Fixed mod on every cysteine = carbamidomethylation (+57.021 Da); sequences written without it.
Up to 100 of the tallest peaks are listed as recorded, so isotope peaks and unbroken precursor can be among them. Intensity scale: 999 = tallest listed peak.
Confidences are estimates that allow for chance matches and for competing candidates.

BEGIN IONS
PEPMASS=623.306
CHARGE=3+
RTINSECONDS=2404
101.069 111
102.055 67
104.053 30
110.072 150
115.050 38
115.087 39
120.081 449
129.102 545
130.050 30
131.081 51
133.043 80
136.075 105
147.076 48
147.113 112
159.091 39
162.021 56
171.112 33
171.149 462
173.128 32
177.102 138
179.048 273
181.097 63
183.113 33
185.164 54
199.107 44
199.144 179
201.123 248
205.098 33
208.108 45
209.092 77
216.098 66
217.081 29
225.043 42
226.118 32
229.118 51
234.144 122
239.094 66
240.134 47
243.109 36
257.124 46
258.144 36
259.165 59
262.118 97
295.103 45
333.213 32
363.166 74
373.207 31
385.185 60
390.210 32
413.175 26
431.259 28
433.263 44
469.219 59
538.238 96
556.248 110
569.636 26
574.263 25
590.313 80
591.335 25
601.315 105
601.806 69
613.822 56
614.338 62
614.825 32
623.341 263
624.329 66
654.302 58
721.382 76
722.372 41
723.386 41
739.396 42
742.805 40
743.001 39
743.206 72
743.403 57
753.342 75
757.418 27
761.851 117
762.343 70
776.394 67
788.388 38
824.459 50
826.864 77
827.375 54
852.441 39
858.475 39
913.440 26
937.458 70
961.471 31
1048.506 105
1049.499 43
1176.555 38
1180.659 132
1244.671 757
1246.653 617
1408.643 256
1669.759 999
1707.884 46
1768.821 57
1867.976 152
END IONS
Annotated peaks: 147.113 [y(1) +K] | 590.313 [y(5)] | 776.394 [y(6) +W] | 961.471 [y(8) +GQ] | 1048.506 [y(9) +S] | 1176.555 [y(10) +Q] | 654.302 [y(11)(2+) +M] | 1408.643 [y(12) +T] | 761.851 [y(13)(2+) +N] | 1669.759 [y(14) +F] | 1768.821 [y(15) +V] | 199.144 [b(2) +VV] | 129.102 [y(1)-H2O] | 258.144 [y(2)-H2O] | 753.342 [y(13)-NH3(2+)] | 826.864 [y(14)-NH3(2+)] | 171.149 [a(2)] | 363.166 [int. FNT] | 101.069 [Imm-Q] | 102.055 [Imm-E] | 104.053 [Imm-M] | 120.081 [Imm-F] | 159.091 [Imm-W]
Potential peptides:
* VVFNTMQSGQWGKEEK (confidence 99%)
Chemical formula: C82H126N22O26S; Theoretical neutral mass: 1866.8934 Da; Explained intensity: 39%; Bonds covered: 11 of 15; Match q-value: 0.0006; Species: Mus musculus; Residues the ladder does not order: G9-Q10, G12-E15

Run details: Sample species: Mus musculus. Cleavage enzyme: trypsin. MS/MS acquired on Q Exactive.